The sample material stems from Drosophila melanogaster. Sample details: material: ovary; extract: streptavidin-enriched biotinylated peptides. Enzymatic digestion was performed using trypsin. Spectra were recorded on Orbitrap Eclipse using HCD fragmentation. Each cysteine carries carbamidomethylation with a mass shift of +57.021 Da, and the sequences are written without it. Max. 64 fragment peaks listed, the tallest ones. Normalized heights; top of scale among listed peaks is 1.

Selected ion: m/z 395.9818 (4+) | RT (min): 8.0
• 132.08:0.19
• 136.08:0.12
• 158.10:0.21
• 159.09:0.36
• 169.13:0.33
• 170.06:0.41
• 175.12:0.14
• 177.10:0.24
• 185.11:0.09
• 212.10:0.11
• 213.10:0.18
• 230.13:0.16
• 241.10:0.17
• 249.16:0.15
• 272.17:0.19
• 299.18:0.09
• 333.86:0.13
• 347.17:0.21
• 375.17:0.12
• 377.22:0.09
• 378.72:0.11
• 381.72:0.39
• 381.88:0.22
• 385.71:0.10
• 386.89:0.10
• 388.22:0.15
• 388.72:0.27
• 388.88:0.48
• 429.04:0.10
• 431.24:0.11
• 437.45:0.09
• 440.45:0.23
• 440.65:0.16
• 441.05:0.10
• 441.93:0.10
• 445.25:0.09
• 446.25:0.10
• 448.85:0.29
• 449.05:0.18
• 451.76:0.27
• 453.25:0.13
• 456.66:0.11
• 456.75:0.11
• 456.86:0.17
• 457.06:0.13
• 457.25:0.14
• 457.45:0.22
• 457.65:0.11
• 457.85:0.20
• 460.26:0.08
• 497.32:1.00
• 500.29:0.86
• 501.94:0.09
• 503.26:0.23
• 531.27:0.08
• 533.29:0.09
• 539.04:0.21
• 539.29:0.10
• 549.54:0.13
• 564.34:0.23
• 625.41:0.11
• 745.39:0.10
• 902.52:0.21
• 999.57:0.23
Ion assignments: y1 +R = 175.12; y2 +P = 272.17; y4 +PK = 497.32; y4 2+ = 249.16; y5 +K = 625.41; y8 +GGY = 902.52; y8 2+ = 451.76; y9 +P = 999.57; y9 2+ = 500.29; y9 3+ = 333.86; y10 2+ +K = 564.34; y12 3+ +PV = 441.93; a2 = 230.13; internal PGG = 212.10; internal PGGY = 375.17; internal PGGYK = 503.26; imm Y = 136.08; imm W = 159.09
Peptide: WAPVKPGGYKPKPR (confidence 99%)
Modified residues: none | Calculated monoisotopic mass: 1579.8987 Da | Precursor mass error: -0.4 ppm | Bonds covered: 8 of 13 | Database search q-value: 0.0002 | Species: Drosophila melanogaster | Order not shown by the fragments: W1-A2, P3-V4, G7-Y9, P11-K12